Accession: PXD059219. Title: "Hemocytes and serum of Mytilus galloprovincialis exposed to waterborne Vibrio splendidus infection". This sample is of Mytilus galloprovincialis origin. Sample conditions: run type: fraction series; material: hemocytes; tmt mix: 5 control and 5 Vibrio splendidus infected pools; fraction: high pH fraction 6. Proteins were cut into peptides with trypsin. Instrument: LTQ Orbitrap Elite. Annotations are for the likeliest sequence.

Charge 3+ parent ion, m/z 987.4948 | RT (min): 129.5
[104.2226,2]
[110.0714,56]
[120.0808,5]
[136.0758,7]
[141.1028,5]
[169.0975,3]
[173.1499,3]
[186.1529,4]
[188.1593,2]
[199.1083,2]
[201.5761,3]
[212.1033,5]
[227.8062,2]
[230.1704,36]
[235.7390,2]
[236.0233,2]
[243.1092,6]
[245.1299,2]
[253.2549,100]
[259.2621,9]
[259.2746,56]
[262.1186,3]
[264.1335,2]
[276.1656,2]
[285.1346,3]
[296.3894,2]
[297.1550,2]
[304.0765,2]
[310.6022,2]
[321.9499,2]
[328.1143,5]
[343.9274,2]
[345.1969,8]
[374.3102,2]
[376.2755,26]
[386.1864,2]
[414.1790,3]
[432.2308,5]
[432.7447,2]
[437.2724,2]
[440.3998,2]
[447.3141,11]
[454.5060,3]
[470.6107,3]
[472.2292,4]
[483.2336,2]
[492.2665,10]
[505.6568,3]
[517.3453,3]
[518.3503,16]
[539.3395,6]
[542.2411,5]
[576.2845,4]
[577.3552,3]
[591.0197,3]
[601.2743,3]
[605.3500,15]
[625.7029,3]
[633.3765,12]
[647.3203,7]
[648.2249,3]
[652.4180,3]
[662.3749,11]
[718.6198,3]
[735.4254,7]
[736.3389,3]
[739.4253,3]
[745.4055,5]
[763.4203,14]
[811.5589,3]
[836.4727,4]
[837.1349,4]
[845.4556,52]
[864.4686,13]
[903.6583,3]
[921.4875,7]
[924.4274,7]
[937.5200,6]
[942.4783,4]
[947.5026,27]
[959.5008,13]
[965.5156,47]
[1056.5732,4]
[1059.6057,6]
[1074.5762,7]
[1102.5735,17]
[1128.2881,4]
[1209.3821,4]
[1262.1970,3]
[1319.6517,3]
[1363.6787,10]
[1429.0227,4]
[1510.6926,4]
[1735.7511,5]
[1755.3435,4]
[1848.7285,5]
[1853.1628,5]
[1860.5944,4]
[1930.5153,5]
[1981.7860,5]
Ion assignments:
120.0808: immonium F
136.0758: immonium Y
230.1704: tag ion
376.2755: y1
432.2308: b2
539.3395: y2
576.2845: b4
647.3203: b5
652.4180: y3
924.4274: b7
1059.6057: y6
Top candidate: [+229.1629]-SDGSAYNSMNRPTYQPFYLYK[+229.1629]
Match confidence: 90%
Next best: nothing close
Modifications: a TMT 6/10/11-plex tag on the N-terminus and a TMT 6/10/11-plex tag on K21
Molecular formula: C129[13C]8H200N30[15N]2O39S
Precursor mass error: +1.5 ppm
Intensity explained: 13%
Bonds covered: 8 of 20
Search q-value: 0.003
Source protein: Apextrin C-terminal domain-containing protein (AM593_08842, A0A3L5TSM3)
Precursor neutral mass: 2959.463 Da
Residues the ladder does not order: S1-D2, G3-S4, Y6-N7, S8-Q15, P16-Y18